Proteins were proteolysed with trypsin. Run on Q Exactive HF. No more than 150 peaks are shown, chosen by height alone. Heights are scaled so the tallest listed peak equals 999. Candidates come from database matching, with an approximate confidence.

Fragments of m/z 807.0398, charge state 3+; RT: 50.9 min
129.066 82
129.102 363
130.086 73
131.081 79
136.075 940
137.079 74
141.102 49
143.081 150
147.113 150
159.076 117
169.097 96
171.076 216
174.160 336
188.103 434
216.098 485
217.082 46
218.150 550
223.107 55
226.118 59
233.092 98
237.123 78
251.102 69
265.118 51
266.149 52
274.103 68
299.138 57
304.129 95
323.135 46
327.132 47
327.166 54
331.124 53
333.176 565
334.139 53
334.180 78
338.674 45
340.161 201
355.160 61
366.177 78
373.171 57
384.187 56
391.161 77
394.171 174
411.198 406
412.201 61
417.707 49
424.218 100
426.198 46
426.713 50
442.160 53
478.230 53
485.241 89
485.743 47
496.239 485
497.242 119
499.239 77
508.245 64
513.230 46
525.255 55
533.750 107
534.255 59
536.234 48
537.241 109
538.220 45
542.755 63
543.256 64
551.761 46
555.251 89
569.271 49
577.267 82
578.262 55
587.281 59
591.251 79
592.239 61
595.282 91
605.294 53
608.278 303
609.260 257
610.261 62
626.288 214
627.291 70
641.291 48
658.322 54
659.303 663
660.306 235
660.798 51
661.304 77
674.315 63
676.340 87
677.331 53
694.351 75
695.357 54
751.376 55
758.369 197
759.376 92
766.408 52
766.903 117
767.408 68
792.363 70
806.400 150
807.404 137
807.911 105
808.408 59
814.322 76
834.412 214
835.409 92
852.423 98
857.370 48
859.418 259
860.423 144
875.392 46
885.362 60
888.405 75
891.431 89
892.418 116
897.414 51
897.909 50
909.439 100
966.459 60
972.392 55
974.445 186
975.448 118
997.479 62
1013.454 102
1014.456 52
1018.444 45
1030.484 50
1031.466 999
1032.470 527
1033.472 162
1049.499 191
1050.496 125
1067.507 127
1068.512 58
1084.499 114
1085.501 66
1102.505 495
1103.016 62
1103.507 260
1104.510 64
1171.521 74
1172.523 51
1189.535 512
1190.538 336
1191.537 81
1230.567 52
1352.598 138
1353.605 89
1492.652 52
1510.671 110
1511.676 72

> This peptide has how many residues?
24 residues in total.

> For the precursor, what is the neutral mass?
2418.098 Da, i.e. (m/z − 1.00728) × 3.

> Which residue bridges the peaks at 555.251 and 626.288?
The interval measures 71.037 and matches alanine (A), residue mass 71.037.

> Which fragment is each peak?
1031.466 = y9, 136.075 = immonium Y, 659.303 = y5, 333.176 = y3, 218.150 = y2, 1032.470 = y9 isotope, 1189.535 = y11, 1102.505 = y10, 496.239 = y4, 216.098 = b2, 188.103 = a2, 411.198 = internal PAGNA, 129.102 = y1-H2O, 1190.538 = y11 isotope, 608.278 = b7-H2O, 1103.507 = y10 isotope, 859.418 = y7, 609.260 = b7-NH3, 660.306 = y5 isotope, 626.288 = b7, 340.161 = internal PAGN, 758.369 = y6, 1049.499 = b12-H2O, 974.445 = y8, 1033.472 = y9 2nd isotope, 147.113 = y1, 860.423 = y7 isotope, 1352.598 = y12, 1067.507 = b12, 1050.496 = b12-H2O isotope, 497.242 = y4 isotope, 975.448 = y8 isotope, 159.076 = internal GT, 892.418 = b10-NH3, 1084.499 = y10-H2O, 1510.671 = y14, 537.241 = b6-H2O, 1013.454 = y9-H2O, 909.439 = b10, 233.092 = internal YS-H2O, 169.097 = internal PA, 759.376 = y6 isotope, 1353.605 = y12 isotope, 555.251 = b6, 891.431 = b10-H2O, 129.066 = internal AG, 1191.537 = y11 2nd isotope, 131.081 = internal GT-CO, 237.123 = internal TY-CO, 334.180 = y3 isotope, 366.177 = b4-H2O, 661.304 = y5 2nd isotope, 888.405 = y17-H2O++, 137.079 = immonium Y isotope, 1171.521 = y11-H2O, 130.086 = y1-NH3, 1511.676 = y14 isotope, 792.363 = b9-H2O, 627.291 = b7 isotope, 251.102 = internal YS, 274.103 = internal GDT, 1085.501 = y10-H2O isotope, 543.256 = y10-H2O++ isotope, 1104.510 = y10 2nd isotope, 542.755 = y10-H2O++, 610.261 = b7-NH3 isotope, 412.201 = internal PAGNA isotope, 966.459 = b11, 226.118 = internal PAG, 1068.512 = b12 isotope, 373.171 = internal GDTV, 299.138 = internal YY-CO, 384.187 = b4, 223.107 = internal YS-CO, 327.166 = internal TPAG, 605.294 = internal PSVGTY, 442.160 = internal YYN[+0.9840], 478.230 = y4-H2O, 331.124 = internal SAGD, 1014.456 = y9-H2O isotope, 1230.567 = b13, 1492.652 = y14-H2O, 265.118 = internal TY, 897.414 = y17++, 1172.523 = y11-H2O isotope, 897.909 = y17++ isotope, 141.102 = internal PA-CO, 327.132 = internal YY, 217.082 = internal DT, 538.220 = b6-NH3

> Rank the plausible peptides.
NTPAGNAPSVGTYSAGDTVYYN[+0.9840]AK, very high

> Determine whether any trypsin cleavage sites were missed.
Zero.

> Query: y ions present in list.
y1, y2, y3, y4, y5, y6, y7, y8, y9, y10, y11, y12, y14 and y17.